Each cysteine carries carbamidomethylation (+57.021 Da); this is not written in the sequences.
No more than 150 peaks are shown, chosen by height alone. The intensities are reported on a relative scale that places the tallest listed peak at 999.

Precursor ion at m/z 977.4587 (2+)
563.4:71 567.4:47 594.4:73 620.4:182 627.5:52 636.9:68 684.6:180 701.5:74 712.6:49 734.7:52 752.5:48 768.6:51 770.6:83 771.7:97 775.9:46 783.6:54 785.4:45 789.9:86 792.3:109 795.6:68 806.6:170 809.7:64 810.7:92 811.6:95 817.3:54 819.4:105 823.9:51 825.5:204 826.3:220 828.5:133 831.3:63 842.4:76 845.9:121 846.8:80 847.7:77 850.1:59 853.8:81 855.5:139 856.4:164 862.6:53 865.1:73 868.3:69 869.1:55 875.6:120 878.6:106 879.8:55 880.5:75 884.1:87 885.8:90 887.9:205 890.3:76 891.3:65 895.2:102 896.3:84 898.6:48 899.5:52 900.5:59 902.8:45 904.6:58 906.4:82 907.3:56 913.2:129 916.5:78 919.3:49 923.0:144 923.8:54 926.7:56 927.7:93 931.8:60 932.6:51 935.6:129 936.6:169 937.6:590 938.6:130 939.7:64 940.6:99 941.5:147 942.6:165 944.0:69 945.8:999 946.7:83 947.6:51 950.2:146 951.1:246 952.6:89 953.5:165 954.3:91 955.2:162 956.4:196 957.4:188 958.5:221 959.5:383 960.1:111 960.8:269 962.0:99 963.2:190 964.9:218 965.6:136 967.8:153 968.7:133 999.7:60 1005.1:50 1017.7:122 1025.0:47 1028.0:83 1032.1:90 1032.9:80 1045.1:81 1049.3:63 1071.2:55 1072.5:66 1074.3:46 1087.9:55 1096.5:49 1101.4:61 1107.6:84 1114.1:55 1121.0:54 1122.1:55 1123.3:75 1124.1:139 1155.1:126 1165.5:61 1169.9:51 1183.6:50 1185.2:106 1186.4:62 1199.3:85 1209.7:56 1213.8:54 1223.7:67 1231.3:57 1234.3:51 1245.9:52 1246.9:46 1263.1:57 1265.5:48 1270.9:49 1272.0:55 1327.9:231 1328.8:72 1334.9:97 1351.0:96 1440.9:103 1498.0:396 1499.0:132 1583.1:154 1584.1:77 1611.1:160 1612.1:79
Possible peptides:
1. M[+15.9949]PVIGLGM[+15.9949]WPGYSQEEK - highly likely
Theoretical neutral mass: 1952.9012 Da; Precursor neutral mass: 1952.903 Da; Stretches of unproven order: M1-V3, M8-W9, P10-G11, S13-K17
Peak assignments:
  620.4 y5+
  627.5 b6+
  684.6 b7+
  783.6 y6+
  937.6 y8+
  938.6 y8+ isotope
  999.7 b9-H2O+
  1017.7 b9+
  1270.9 y10+
  1327.9 y11+
  1328.8 y11+ isotope
  1334.9 b12+
  1440.9 y12+
  1498.0 y13+
  1499.0 y13+ isotope
  1611.1 y14+
  1612.1 y14+ isotope

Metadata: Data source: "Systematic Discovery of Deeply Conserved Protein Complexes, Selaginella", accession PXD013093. The sample was sourced from Selaginella moellendorffii. Recorded for this sample: run type: fraction series; material: green tissue; extract: native protein extract, size exclusion chromatography; fraction: SEC fraction 30. Digestion of the proteins employed trypsin. Instrument: Orbitrap Fusion Lumos. Fragment m/z values are accurate only to about 0.5.